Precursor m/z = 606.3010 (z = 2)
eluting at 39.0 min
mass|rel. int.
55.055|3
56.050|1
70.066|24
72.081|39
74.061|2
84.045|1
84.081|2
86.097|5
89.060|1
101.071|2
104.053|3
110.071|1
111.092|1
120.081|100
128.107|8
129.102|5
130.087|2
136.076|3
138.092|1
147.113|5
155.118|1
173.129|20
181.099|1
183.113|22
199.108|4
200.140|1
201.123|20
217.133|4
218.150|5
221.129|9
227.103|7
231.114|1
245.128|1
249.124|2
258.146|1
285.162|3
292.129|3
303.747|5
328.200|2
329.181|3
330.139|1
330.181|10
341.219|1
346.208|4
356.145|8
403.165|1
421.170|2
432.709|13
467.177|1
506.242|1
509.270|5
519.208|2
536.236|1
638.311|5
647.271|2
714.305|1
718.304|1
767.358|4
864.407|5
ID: VTFPEEYQAK
Confidence: secure, 99%
Mods: none; Monoisotopic mass: 1210.5870 Da; Precursor error: +0.4 ppm; Matched intensity: 88%; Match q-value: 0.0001; From protein: Trigger factor (tig, A0A3F3GZ32); Location: 218-227; Precursor neutral mass: 1210.587 Da
Matched peaks: 120.081 (immonium F), 72.081 (immonium V), 70.066 (immonium P), 183.113 (b2-H2O), 173.129 (a2), 201.123 (b2), 432.709 (y7++), 330.181 (b3-H2O), 221.129 (int TF-CO), 356.145 (int PEE), 227.103 (int PE), 638.311 (y5), 147.113 (y1), 509.270 (y4), 864.407 (y7), 129.102 (y1-H2O), 218.150 (y2), 199.108 (int PE-CO), 767.358 (y6), 346.208 (y3), 217.133 (int FP-CO), 329.181 (y3-NH3), 136.076 (immonium Y), 292.129 (int YQ), 84.081 (immonium K-NH3), 519.208 (int PEEY), 328.200 (y3-H2O), 101.071 (immonium Q), 130.087 (y1-NH3), 74.061 (immonium T), 249.124 (int TF), 421.170 (int EYQ), 245.128 (int FP), 200.140 (y2-H2O), 231.114 (int TF-H2O), 84.045 (immonium E-H2O), 718.304 (int PEEYQA), 506.242 (y8++)

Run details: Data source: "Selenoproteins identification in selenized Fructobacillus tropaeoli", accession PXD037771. The sample under study is from Fructobacillus tropaeoli. Experimental condition: strain: CRL 2034; material: cell-free extract; medium: MRSf; time: 24 h growth; extract: size-exclusion chromatography selenium peak fraction, trypsin digest. The protease used was trypsin. Acquisition: HCD on Q Exactive HF.